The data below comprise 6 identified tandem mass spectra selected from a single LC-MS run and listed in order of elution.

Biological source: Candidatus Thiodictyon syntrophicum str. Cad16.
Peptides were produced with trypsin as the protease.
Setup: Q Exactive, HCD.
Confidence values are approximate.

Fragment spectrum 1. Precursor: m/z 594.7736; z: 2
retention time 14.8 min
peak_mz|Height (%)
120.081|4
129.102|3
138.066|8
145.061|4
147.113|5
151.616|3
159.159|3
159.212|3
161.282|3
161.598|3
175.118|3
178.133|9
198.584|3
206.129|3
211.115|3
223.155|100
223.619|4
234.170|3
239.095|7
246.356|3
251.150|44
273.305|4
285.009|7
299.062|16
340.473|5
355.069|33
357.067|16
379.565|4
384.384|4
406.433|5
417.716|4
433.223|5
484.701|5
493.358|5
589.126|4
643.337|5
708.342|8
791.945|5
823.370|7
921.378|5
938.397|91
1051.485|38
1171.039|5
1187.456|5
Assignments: 223.155: a2+ | 938.397: y9+ | 251.150: b2+ | 1051.485: y10+ | 708.342: y7+ | 823.370: y8+ | 921.378: y9-NH3+ | 433.223: y4-NH3+ | 145.061: internal-SG | 120.081: imm F | 175.118: y1+
Proposed peptides:
1. HIDDNSGGAFR (prob. 99%)
Cleavages seen: 5 of 10

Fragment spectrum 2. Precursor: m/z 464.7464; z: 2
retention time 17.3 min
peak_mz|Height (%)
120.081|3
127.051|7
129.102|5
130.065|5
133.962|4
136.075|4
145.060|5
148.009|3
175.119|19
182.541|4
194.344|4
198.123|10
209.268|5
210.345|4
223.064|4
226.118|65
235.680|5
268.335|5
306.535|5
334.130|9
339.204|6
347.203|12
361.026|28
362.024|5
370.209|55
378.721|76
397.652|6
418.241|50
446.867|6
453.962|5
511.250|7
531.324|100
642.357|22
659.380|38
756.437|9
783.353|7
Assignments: 531.324: y5+ | 378.721: y7++ | 226.118: internal-PQ | 370.209: y7-NH3++ | 418.241: y4+ | 659.380: y6+ | 642.357: y6-NH3+ | 175.119: y1+ | 347.203: y3+ | 198.123: internal-PQ-CO | 756.437: y7+ | 511.250: b5+ | 339.204: internal-PQL | 145.060: a2+
Proposed peptides:
1. GDPQLAATR (prob. 99%)
Cleavages seen: 6 of 8

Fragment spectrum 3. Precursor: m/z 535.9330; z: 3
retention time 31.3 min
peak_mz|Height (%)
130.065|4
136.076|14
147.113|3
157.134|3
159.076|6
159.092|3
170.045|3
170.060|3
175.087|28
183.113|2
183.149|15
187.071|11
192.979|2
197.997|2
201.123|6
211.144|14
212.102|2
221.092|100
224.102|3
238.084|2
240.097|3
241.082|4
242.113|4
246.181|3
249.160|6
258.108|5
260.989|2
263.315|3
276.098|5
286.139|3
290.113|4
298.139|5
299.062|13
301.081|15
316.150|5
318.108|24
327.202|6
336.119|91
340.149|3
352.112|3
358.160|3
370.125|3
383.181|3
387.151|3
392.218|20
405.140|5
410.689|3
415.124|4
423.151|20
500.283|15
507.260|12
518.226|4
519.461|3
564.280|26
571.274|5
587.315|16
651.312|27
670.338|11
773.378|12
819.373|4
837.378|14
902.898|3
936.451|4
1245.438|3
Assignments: 651.312: y7+ | 564.280: y6+ | 587.315: y7-CH4SO+ | 500.283: y6-CH4SO+ | 837.378: y9+ | 507.260: y5+ | 773.378: y9-CH4SO+ | 670.338: b6+ | 571.274: b5+ | 936.451: y10+ | 819.373: y9-H2O+ | 157.134: a2+ | 147.113: y1+ | 246.181: y2+
Proposed peptides:
1. LAQEEVVGESGGGM[Oxidation]VK (prob. 99%)
Cleavages seen: 8 of 15

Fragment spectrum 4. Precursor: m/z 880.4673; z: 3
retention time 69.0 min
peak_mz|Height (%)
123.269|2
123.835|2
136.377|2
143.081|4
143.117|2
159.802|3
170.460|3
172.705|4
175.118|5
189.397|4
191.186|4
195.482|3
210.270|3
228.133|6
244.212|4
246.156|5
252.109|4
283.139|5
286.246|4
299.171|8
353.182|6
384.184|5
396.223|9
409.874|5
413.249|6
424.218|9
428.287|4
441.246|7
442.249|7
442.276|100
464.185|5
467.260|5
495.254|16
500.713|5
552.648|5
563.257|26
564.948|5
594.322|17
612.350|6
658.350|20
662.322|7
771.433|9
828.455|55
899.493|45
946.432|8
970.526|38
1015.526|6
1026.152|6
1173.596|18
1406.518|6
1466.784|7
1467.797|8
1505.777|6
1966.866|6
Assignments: 442.276: y4+ | 828.455: y8+ | 899.493: y9+ | 970.526: y10+ | 563.257: internal-PDHNV | 658.350: y6+ | 1173.596: b12+ | 594.322: b7-NH3+ | 495.254: b6-NH3+ | 771.433: y7+ | 424.218: b5-NH3+ | 299.171: internal-ANL | 1467.797: y15+ isotope | 1466.784: y15+ | 441.246: b5+ | 413.249: a5+ | 228.133: internal-NL | 175.118: y1+ | 246.156: y2+ | 464.185: internal-PDHN | 384.184: internal-PTAN | 252.109: internal-HN | 143.081: b2+
Proposed peptides:
1. AAANLAVPDHNVPTANLAAGITDPVAR (prob. 90%)
Cleavages seen: 11 of 26

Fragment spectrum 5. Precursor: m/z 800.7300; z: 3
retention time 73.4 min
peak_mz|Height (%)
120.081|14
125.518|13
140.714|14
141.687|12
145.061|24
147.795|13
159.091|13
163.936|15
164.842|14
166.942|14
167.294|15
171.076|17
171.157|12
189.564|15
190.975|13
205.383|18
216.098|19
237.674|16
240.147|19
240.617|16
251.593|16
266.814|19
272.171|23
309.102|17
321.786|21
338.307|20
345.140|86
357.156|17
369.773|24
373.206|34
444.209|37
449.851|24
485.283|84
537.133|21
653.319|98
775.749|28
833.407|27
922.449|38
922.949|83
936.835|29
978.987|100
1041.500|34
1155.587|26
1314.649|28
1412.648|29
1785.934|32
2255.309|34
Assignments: 978.987: y16++ | 345.140: b4+ | 922.949: y15++ isotope | 922.449: y15++ | 444.209: b5+ | 1041.500: y8+ | 833.407: y6+ | 145.061: b2+ | 272.171: y2+ | 216.098: b3+ | 120.081: imm F
Proposed peptides:
1. SGAEVIGQDELFLAHFNYHPR (prob. 90%)
Cleavages seen: 8 of 20

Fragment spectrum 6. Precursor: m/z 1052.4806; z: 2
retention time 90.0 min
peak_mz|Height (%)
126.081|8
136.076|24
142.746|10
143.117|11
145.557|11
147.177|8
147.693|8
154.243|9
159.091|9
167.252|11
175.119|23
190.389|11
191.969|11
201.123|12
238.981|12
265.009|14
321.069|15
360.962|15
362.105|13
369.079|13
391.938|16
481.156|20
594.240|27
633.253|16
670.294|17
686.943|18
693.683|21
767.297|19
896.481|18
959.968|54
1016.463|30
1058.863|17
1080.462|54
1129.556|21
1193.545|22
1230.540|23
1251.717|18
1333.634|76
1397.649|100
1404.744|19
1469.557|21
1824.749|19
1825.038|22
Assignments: 1333.634: y12-CH4SO+ | 1080.462: y9+ | 1016.463: y9-CH4SO+ | 594.240: b5+ | 136.076: imm Y | 175.119: y1+ | 1193.545: y10+ | 481.156: internal-SDYD | 201.123: b2+
Proposed peptides:
1. LSDYDIGFLSQVM[Oxidation]EDAER (prob. 90%)
Cleavages seen: 5 of 17